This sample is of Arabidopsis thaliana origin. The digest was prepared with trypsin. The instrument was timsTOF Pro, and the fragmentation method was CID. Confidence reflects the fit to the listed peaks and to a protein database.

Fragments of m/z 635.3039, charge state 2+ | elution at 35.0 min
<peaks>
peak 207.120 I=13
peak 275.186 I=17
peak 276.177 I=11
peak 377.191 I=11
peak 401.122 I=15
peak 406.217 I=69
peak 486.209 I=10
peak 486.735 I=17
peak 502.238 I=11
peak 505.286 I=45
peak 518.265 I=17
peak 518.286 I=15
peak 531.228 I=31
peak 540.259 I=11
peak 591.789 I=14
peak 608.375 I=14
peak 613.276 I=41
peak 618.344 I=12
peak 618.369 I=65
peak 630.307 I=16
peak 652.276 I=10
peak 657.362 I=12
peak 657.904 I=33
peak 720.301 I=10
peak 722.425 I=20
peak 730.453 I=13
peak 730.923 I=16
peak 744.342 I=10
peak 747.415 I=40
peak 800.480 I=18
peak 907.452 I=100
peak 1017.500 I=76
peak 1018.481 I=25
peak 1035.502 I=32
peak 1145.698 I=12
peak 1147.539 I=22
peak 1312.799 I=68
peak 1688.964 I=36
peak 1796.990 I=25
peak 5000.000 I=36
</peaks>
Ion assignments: y3 at 406.217, y4 at 505.286, y5 at 618.369, y6 at 747.415, y7 at 907.452, y8 at 1035.502, y8^2+ at 518.265, y9^2+ at 591.789, y8-H2O at 1017.500, y8-NH3 at 1018.481, int C[Carbamidomethyl]ELV at 502.238, int QC[Carbamidomethyl]EL at 531.228
Ranking:
- SFQC[Carbamidomethyl]ELVM[Carbamidomethyl]AK (confidence 0.50)
- SFQC[Carbamidomethyl]ELVMAK[Carbamidomethyl] (confidence 0.25)
- none of these (confidence 0.25)
The fragments leave the site open.